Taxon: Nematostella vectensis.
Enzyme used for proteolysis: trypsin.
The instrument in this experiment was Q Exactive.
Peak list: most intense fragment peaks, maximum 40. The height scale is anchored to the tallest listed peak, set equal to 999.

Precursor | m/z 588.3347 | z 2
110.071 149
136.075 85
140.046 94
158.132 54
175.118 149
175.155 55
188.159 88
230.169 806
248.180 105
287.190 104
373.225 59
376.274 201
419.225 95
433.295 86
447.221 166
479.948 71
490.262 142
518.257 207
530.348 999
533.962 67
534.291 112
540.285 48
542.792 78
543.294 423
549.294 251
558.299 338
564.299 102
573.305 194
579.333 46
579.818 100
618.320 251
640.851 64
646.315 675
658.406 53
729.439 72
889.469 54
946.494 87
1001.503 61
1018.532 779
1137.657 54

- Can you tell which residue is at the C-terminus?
  Lysine, written K.

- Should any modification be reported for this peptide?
  Yes, the peptide carries a TMT 6/10/11-plex tag on the N-terminus, carbamidomethylation on C2 and a TMT 6/10/11-plex tag on K7.

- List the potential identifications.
  [+229.1629]-GC[+57.0215]AQPGK[+229.1629] (almost certain)

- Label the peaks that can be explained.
  m/z 230.169: cleaved tag
m/z 287.190: b1
m/z 376.274: y1
m/z 419.225: a2
m/z 433.295: y2
m/z 447.221: b2
m/z 490.262: a3
m/z 518.257: b3
m/z 530.348: y3
m/z 579.818: p-NH3²⁺
m/z 618.320: a4
m/z 646.315: b4
m/z 658.406: y4
m/z 729.439: y5
m/z 889.469: y6

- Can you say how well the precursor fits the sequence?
  The m/z should be 588.3340 in theory, so the error is +1.2 ppm.